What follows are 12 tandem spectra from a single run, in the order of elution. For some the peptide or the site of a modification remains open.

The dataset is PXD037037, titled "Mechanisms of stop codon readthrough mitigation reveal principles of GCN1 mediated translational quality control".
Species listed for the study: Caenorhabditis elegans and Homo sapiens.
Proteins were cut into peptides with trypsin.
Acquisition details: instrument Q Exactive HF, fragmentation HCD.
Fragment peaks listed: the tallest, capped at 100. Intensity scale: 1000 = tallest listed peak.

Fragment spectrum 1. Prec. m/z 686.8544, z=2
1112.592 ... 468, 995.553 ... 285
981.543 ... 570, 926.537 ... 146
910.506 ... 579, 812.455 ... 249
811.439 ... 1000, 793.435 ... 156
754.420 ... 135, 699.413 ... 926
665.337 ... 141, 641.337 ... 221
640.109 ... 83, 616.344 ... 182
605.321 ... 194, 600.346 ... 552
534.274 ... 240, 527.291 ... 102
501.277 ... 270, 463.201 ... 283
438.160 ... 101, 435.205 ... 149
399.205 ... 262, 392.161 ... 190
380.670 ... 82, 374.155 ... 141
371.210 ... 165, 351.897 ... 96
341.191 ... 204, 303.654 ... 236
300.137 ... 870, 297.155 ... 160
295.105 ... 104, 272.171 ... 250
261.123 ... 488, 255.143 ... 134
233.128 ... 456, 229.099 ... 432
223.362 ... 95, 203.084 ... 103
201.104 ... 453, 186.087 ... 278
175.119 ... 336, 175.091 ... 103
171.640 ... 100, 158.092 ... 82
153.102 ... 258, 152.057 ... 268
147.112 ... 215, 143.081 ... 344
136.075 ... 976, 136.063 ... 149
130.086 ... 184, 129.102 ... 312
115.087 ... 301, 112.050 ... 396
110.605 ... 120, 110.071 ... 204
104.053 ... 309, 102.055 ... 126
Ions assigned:
- M immonium, 104.05
- H immonium, 110.07
- y1-18, 129.10
- y1-17, 130.09
- Y immonium, 136.08
- y1, 147.11
- int MA-28, 175.09
- int PM-28, 201.10
- int MA, 203.08
- int PM, 229.10
- a2, 233.13
- b2, 261.12
- int PMA, 300.14
- y3, 341.19
- b3-18, 374.16
- b3, 392.16
- int PMAV, 399.21
- a4, 435.21
- b4, 463.20
- y4, 527.29
- y11^2, 605.32
- y5, 641.34
- y6, 754.42
- y7, 811.44
- y8, 910.51
- y9, 981.54
- y10, 1112.59
Shortlist: {"YPMAVGLNK(cm)GHK": "75%"}

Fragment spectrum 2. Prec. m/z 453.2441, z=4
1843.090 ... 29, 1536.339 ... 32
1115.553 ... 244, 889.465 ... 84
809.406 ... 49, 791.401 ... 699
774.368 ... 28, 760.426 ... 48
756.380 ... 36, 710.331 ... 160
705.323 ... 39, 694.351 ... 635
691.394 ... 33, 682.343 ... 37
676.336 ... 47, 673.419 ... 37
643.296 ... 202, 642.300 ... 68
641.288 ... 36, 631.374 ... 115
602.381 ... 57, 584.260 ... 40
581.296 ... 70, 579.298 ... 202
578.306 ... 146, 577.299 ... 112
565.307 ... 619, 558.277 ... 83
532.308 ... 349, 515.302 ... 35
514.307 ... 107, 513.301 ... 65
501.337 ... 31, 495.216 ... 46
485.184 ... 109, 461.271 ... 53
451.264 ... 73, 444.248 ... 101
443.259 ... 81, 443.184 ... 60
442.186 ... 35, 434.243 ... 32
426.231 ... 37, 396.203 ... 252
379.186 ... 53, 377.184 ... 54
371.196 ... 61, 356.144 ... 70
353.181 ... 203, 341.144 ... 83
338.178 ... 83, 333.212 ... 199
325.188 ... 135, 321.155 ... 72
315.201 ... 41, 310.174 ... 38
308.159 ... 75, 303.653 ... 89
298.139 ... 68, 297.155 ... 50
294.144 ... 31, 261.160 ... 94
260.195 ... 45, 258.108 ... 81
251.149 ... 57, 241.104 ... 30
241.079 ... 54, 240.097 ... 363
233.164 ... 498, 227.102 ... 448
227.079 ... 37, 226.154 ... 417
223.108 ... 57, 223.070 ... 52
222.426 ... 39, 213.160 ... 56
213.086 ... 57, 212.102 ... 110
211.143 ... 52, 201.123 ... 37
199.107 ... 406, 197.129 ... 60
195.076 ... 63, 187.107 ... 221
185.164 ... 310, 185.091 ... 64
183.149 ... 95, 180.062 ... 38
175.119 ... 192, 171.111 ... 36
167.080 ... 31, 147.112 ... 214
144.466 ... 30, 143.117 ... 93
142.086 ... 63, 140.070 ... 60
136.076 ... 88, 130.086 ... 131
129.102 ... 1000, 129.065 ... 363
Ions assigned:
- y1-18, 129.10
- y1-17, 130.09
- y1, 147.11
- b2-18, 240.10
- b2-17, 241.08
- b2, 258.11
- y7^3, 297.16
- y2-18, 315.20
- y2, 333.21
- b3-18, 353.18
- b3, 371.20
- y3-18, 443.26
- y3-17, 444.25
- y3, 461.27
- y4, 532.31
- y9^2, 558.28
- b10-18^2, 581.30
- y5, 631.37
- y6, 760.43
- y7, 889.47
- y9, 1115.55
Shortlist: {"EQIVPKPEEEVAQK(cm)K": "75%"}

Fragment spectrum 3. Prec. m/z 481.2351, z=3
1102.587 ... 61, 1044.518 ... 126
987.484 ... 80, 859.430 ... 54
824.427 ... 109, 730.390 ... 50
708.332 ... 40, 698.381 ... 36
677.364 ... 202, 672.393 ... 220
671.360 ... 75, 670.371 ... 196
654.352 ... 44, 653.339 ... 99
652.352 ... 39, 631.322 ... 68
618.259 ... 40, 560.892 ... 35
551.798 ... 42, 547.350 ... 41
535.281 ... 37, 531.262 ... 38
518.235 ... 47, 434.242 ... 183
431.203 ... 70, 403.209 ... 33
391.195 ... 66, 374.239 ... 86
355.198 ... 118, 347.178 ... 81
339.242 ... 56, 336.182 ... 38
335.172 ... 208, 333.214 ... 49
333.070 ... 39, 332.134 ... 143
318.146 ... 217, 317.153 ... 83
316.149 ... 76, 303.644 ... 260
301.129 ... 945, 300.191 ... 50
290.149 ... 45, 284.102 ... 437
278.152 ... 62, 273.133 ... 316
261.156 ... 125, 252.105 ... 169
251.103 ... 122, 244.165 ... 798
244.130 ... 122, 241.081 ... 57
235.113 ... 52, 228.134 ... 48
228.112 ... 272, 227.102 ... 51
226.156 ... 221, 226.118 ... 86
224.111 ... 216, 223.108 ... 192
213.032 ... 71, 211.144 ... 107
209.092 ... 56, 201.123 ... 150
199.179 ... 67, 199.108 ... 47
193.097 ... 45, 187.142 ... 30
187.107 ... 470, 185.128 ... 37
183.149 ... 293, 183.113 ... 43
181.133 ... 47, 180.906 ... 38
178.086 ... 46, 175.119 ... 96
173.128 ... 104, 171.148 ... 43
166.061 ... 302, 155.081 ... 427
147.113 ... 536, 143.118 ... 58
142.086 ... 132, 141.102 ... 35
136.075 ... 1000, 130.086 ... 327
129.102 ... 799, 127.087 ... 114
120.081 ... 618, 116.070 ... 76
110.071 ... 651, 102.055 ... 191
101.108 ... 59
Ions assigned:
- K immonium, 101.11
- H immonium, 110.07
- F immonium, 120.08
- y1-18, 129.10
- y1-17, 130.09
- Y immonium, 136.08
- y1, 147.11
- a2, 273.13
- y2, 278.15
- b2, 301.13
- y3-17, 318.15
- y3, 335.17
- int FGK(cm), 391.20
- y4, 434.24
- b5, 618.26
- y6, 677.36
- int PGYFGK(cm), 708.33
- y7, 824.43
- y8, 987.48
- y9, 1044.52
Shortlist: {"YHPGYFGK(cm)VGMK": "75%"}

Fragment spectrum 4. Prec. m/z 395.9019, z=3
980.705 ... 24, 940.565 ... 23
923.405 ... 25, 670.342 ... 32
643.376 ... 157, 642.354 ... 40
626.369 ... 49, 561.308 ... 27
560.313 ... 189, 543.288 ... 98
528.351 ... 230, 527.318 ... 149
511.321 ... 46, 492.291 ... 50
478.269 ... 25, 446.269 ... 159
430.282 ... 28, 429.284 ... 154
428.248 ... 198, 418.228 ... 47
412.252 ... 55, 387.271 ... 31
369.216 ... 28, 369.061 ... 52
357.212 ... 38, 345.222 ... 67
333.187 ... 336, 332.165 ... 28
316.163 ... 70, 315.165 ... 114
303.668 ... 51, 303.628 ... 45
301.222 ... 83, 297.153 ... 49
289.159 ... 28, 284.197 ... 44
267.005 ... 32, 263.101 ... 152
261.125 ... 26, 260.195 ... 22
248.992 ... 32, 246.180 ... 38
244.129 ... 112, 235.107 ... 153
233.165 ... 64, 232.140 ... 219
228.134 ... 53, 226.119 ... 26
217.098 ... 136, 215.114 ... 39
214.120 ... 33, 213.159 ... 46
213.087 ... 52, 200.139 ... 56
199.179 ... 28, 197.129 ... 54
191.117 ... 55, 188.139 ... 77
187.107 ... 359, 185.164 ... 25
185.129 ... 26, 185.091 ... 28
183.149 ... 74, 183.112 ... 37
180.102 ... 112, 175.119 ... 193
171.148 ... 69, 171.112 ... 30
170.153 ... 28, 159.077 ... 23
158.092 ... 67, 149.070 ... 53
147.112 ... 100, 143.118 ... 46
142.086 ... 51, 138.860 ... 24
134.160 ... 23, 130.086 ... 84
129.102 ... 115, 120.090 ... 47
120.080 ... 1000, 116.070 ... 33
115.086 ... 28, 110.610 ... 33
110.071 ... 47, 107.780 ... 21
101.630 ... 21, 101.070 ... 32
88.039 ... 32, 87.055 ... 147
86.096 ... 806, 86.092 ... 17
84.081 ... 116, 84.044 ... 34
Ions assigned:
- L/I immonium, 86.10
- N immonium, 87.06
- a2, 101.07
- y1-17, 158.09
- y1, 175.12
- y2-17, 215.11
- y2, 232.14
- b3-18, 297.15
- b3, 315.17
- y3-17, 316.16
- y3, 333.19
- int GK(cm)I, 357.21
- b4, 428.25
- y4, 446.27
- b5, 527.32
- y5-17, 543.29
- y5, 560.31
- y6-17, 642.35
Shortlist: {"AGK(cm)IVVNLTGR": "70%"}

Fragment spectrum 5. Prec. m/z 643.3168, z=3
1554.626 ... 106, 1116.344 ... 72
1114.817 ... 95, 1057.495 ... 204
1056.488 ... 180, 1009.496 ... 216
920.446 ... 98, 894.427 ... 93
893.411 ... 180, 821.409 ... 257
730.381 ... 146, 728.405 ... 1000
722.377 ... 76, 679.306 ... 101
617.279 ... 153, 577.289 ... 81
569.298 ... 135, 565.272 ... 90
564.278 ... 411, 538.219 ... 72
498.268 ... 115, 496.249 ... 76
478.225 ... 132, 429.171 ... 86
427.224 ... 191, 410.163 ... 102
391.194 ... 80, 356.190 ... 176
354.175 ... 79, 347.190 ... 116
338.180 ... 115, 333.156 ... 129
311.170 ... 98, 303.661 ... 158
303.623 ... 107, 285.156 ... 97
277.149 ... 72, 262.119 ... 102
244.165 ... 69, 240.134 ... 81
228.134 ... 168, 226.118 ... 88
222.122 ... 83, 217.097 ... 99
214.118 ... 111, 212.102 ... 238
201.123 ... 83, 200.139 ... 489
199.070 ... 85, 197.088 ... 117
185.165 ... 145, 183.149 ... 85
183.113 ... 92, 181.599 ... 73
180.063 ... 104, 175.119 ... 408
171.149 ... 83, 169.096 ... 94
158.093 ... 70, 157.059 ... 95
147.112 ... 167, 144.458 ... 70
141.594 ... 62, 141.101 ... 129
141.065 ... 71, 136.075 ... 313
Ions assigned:
- b3, 214.12
- b4, 285.16
- b5-18, 338.18
- b5, 356.19
- b6, 427.22
- b7, 498.27
- b8, 569.30
- y6, 617.28
Shortlist: {"AAAAAAAATMALAAPSSPTPES": "80%"}

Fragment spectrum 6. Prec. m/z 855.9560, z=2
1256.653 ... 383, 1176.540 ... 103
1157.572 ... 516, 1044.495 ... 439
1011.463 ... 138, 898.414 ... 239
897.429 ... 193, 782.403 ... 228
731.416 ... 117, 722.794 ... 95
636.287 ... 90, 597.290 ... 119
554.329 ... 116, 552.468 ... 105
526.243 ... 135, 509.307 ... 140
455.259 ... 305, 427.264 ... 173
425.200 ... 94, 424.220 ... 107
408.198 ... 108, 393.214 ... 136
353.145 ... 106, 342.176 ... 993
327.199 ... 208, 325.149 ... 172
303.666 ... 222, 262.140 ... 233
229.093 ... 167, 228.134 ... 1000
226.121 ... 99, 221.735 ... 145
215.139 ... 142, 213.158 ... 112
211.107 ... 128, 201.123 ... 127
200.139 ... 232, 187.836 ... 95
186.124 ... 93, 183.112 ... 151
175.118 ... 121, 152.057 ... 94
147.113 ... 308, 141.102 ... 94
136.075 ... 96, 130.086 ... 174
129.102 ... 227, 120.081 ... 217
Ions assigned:
- F immonium, 120.08
- y1-18, 129.10
- y1-17, 130.09
- Y immonium, 136.08
- y1, 147.11
- a2, 200.14
- b2-17, 211.11
- int LV, 213.16
- b2, 228.13
- int NN, 229.09
- y2, 262.14
- b3-17, 325.15
- int NLV, 327.20
- b3, 342.18
- y3, 425.20
- a4, 427.26
- b4, 455.26
- y4, 526.24
- b5, 554.33
- y5, 597.29
- y6, 782.40
- y7, 897.43
- y8, 1044.50
- y9, 1157.57
- y10, 1256.65
Shortlist: {"LNNLVLFDK(cam)ATYDK": "75%"}

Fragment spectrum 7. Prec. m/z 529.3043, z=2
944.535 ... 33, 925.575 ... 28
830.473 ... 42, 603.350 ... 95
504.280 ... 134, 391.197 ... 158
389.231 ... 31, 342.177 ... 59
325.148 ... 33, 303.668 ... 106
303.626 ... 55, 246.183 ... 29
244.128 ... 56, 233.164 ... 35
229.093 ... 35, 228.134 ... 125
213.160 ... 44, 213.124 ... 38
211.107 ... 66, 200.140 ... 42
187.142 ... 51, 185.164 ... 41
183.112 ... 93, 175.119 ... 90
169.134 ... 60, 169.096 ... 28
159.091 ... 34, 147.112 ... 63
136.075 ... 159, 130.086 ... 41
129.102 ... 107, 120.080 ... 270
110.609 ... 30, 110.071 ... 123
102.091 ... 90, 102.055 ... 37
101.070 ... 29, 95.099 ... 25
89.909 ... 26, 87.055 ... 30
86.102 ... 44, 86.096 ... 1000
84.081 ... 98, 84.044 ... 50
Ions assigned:
- K-17 immonium, 84.08
- L/I immonium, 86.10
- N immonium, 87.06
- F immonium, 120.08
- y1-18, 129.10
- y1-17, 130.09
- y1, 147.11
- int LV-28, 185.16
- a2, 200.14
- b2-17, 211.11
- int LV, 213.16
- b2, 228.13
- int NN, 229.09
- y2, 244.13
- b3-17, 325.15
- b3, 342.18
- y3, 391.20
- y4, 504.28
- y5, 603.35
- y7, 830.47
Shortlist: {"LNNLVLFD(-h2o)K": "90%"}

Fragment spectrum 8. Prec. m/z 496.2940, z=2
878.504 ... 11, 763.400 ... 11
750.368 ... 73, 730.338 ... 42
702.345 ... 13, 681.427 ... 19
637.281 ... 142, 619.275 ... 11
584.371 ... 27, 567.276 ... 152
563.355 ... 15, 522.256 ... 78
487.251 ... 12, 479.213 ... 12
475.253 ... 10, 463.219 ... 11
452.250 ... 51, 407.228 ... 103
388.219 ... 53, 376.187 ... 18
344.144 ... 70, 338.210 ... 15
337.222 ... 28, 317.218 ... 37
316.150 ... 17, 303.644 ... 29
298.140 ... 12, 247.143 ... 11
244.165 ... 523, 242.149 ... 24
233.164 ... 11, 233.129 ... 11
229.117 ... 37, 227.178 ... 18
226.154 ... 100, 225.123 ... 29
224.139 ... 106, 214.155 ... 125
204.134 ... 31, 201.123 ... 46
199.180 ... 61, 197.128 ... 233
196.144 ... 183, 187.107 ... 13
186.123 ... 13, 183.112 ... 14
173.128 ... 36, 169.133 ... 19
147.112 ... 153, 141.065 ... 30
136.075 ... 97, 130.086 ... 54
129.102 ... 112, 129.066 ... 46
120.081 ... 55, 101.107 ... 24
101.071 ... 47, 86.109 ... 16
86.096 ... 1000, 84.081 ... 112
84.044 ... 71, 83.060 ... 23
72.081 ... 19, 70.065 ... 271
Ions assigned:
- V immonium, 72.08
- K-17 immonium, 84.08
- L/I immonium, 86.10
- K immonium, 101.11
- F immonium, 120.08
- y1-18, 129.10
- y1-17, 130.09
- y1, 147.11
- a2, 173.13
- b2-18, 183.11
- y2-18, 186.12
- y2-17, 187.11
- b2, 201.12
- y2, 204.13
- b3-18, 298.14
- b3, 316.15
- y3, 317.22
- int N(deam)IF, 376.19
- int SN(deam)IF, 463.22
- int N(deam)IFV, 475.25
- y5, 563.36
- y8, 878.50
Shortlist: {"LSN(deam)IFVIGK": "95%"}

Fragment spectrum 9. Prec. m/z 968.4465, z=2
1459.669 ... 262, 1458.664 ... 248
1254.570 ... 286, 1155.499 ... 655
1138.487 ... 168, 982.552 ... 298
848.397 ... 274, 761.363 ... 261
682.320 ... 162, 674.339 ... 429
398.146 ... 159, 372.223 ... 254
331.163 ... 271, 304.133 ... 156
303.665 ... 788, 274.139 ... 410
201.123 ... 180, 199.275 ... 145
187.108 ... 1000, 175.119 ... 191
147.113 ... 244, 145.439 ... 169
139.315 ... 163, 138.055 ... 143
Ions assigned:
- y1, 147.11
- b2, 274.14
- b3, 331.16
- y6, 674.34
- b6, 682.32
- y7, 761.36
- y8, 848.40
- y10-17, 1138.49
- y10, 1155.50
- y11, 1254.57
- y13, 1458.66
- y13 iso1, 1459.67
Shortlist: {"SK(cm)GFGFVC(cam)FSSPEEATK": "75%"}

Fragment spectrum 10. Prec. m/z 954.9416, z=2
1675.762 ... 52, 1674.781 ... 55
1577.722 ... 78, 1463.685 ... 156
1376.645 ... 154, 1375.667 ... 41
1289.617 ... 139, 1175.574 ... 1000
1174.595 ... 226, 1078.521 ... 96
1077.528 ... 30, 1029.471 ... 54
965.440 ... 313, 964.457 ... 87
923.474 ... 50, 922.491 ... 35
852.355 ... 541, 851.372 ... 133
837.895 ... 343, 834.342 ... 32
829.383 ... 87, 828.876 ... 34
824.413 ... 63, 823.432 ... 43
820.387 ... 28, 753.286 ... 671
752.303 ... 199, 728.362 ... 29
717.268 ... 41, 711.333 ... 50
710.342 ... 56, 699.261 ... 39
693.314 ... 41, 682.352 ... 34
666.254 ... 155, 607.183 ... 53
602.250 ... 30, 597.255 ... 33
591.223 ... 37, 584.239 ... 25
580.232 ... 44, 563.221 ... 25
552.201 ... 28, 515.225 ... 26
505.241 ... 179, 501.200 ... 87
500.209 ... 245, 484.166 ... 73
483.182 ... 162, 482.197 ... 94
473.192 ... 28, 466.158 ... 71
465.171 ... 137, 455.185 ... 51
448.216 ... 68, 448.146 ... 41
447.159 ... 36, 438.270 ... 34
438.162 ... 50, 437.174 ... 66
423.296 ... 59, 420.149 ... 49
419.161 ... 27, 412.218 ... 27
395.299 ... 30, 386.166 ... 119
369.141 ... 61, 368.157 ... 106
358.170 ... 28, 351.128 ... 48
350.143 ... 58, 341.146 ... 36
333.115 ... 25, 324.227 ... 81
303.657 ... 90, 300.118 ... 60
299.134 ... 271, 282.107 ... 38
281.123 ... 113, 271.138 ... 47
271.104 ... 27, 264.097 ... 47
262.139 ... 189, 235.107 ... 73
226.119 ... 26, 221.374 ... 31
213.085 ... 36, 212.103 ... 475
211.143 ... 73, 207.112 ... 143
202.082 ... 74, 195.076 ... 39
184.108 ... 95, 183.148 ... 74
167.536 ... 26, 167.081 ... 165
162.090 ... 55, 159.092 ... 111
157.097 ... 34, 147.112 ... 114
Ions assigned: none
Shortlist: unassigned

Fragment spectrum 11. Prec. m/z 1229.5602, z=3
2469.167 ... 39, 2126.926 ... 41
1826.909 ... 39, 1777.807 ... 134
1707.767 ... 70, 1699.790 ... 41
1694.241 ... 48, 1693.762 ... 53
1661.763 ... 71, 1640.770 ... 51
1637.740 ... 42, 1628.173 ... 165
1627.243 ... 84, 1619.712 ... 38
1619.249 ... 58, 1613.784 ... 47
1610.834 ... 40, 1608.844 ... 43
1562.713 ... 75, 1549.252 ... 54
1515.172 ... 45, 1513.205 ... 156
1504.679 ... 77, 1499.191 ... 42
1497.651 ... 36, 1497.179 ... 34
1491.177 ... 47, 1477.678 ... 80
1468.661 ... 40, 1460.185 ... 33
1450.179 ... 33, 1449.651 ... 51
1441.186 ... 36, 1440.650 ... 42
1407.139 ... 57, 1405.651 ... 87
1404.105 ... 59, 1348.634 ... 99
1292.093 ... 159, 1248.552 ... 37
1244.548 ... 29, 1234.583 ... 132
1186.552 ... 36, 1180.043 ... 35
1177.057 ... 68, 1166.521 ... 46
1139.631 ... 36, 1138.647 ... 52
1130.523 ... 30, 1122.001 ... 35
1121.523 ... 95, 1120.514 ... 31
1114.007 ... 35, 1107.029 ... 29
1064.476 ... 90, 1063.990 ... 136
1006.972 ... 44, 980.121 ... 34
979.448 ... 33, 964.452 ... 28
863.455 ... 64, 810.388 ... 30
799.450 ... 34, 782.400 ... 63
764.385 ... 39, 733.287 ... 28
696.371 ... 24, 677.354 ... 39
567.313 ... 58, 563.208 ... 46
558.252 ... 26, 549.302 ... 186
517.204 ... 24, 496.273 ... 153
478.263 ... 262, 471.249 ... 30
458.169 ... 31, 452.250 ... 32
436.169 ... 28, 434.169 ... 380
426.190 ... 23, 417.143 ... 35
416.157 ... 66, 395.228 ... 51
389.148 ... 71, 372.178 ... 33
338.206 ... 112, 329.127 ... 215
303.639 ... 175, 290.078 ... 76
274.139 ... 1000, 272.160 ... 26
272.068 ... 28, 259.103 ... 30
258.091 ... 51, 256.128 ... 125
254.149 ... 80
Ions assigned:
- int LGT-18, 254.15
- y3-18, 256.13
- int C(cam)P, 258.09
- int NSG, 259.10
- int EC(cam)-18, 272.07
- int LGT, 272.16
- y3, 274.14
- int EC(cam), 290.08
- int C(cam)PA, 329.13
- b3-18, 338.21
- int HPH, 372.18
- int VEC(cam), 389.15
- b4-18, 395.23
- y4-18, 416.16
- y4, 434.17
- int EC(cam)PA, 458.17
- b5-18, 496.27
- y5, 563.21
- b6-18, 567.31
- b8-18, 782.40
- b20^2, 1063.99
- b21^2, 1120.51
- y21-18^2, 1121.52
- y21-17^2, 1122.00
- y21^2, 1130.52
- b22^2, 1177.06
- y34^3, 1186.55
- b23^2, 1234.58
- b24^2, 1292.09
- b25^2, 1348.63
- b26^2, 1405.65
- b27-17^2, 1440.65
- b28-18^2, 1468.66
- b28^2, 1477.68
- b29-17^2, 1504.68
- b29^2, 1513.21
- b30^2, 1562.71
- b31^2, 1627.24
- y31^2, 1637.74
- b16, 1640.77
- b17, 1777.81
- b20, 2126.93
Shortlist: {"EILGTAQSVGC(cam)N(-nh3)VDGRHPHDIIDDINSGAVEC(cam)PAS": "35%"}

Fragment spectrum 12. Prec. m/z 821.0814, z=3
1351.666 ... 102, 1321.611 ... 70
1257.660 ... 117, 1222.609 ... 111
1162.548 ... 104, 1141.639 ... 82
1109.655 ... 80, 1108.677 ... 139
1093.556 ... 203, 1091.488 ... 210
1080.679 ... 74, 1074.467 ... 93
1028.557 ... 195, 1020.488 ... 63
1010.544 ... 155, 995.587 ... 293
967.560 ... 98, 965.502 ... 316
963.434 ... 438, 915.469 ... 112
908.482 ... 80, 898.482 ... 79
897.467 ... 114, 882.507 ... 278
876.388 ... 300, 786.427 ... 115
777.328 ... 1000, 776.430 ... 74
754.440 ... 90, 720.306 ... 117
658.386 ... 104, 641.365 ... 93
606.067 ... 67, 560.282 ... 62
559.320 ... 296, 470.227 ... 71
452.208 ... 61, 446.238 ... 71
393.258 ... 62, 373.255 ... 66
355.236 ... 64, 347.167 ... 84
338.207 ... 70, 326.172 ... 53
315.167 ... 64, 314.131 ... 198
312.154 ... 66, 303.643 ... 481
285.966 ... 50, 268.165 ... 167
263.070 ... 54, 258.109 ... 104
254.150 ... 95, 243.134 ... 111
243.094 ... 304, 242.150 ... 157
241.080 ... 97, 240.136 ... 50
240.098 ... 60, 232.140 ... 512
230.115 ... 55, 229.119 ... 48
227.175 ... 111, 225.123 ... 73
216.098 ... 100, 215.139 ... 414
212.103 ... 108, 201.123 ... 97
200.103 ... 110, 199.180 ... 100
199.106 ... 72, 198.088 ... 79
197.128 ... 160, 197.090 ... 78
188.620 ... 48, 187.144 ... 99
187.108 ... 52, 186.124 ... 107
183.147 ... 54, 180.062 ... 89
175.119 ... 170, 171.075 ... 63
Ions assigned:
- y1, 175.12
- int SV, 187.11
- int QS-18, 198.09
- int IL-28, 199.18
- int AQ, 200.10
- int LS, 201.12
- int GTA-18, 212.10
- a2, 215.14
- int QS, 216.10
- b2-18, 225.12
- int IL, 227.18
- int GTA, 230.12
- y2, 232.14
- b2, 243.13
- b3-18, 312.15
- int K(cam)E, 315.17
- y3, 347.17
- y4, 446.24
- b5-18, 470.23
- y5, 560.28
- b12-18^2, 641.37
- y6, 720.31
- y7, 777.33
- b7, 786.43
- y8, 876.39
- b8-18, 897.47
- b8, 915.47
- y9, 963.43
- b9-18, 1010.54
- b9, 1028.56
- y10-17, 1074.47
- y10, 1091.49
- b10, 1141.64
- y11, 1162.55
Shortlist: {"ELSGTIK(cam)EILGTAQSVGC(cam)NVDGR": "70%"}